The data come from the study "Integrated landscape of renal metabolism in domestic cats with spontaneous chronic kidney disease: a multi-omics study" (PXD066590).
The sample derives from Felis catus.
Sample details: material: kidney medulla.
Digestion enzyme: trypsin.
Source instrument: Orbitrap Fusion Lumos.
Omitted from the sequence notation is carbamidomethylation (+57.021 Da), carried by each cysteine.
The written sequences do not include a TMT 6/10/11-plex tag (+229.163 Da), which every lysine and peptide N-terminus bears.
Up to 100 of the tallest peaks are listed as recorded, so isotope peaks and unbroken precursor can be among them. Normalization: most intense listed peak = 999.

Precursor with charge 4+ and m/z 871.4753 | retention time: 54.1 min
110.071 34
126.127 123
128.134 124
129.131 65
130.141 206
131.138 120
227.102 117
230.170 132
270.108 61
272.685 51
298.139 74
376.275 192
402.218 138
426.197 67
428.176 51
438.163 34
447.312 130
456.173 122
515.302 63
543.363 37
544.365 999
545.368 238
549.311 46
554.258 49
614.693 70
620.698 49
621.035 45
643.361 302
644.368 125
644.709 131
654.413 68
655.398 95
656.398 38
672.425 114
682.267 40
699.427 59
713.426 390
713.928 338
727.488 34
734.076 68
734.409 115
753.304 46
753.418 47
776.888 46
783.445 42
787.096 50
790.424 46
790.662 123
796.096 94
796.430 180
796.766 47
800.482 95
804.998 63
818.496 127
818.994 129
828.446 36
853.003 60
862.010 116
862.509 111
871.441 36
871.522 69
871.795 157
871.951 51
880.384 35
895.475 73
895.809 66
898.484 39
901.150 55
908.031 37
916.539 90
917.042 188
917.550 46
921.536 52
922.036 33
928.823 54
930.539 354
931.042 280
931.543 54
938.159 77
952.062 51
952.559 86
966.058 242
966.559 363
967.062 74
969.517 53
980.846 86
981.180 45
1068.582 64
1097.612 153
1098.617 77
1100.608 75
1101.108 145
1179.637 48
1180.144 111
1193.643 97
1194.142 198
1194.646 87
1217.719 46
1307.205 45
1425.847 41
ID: GDIQPSAAVKPLSHAPGN[Deamidated]GEPEAQQPAK, probability 90%
PTMs: deamidation on N18; Formula: C144[13C]12H251N38[15N]3O48; Error: -1.5 ppm; Share of listed intensity explained: 78%; Order not shown by the fragments: G1-D2, P5-A7, P11-L12, P16-N18, G19-E20, E22-A23
Marked peaks: 110.071 Imm-H; 126.127 reporter; 128.134 reporter; 129.131 reporter; 130.141 reporter; 131.138 reporter; 227.102 internal EP; 230.170 cleaved tag; 270.108 internal PGN[Deamidated]; 272.685 y3++; 298.139 internal PEA; 376.275 y1; 402.218 b2; 426.197 internal PEAQ; 447.312 y2; 456.173 internal PGN[Deamidated]GE; 515.302 b3; 544.365 y3; 545.368 y3 13C; 549.311 y8++; 554.258 internal PEAQQ; 620.698 b14+++; 621.035 b14+++ 13C; 643.361 b4; 644.368 b4 13C; 654.413 y4-H2O; 655.398 y4-NH3; 656.398 y4-NH3 13C; 672.425 y4; 713.426 b10++; 713.928 b10++ 13C; 734.076 b18+++; 734.409 b18+++ 13C; 776.888 y13++; 796.096 b20+++; 796.430 b20+++ 13C; 796.766 b20+++ 13C2; 800.482 y5; 818.496 b12++; 818.994 b12++ 13C; 828.446 b21+++; 853.003 b13-H2O++; 862.010 b13++; 862.509 b13++ 13C; 898.484 b7; 921.536 b14-H2O++; 922.036 b14-H2O++ 13C; 930.539 b14++; 931.042 b14++ 13C; 931.543 b14++ 13C2; 966.058 b15++; 966.559 b15++ 13C; 967.062 b15++ 13C2; 969.517 b8; 1068.582 b9; 1097.612 y8; 1098.617 y8 13C; 1100.608 b18++; 1101.108 b18++ 13C; 1193.643 b20++; 1194.142 b20++ 13C; 1194.646 b20++ 13C2; 1425.847 b10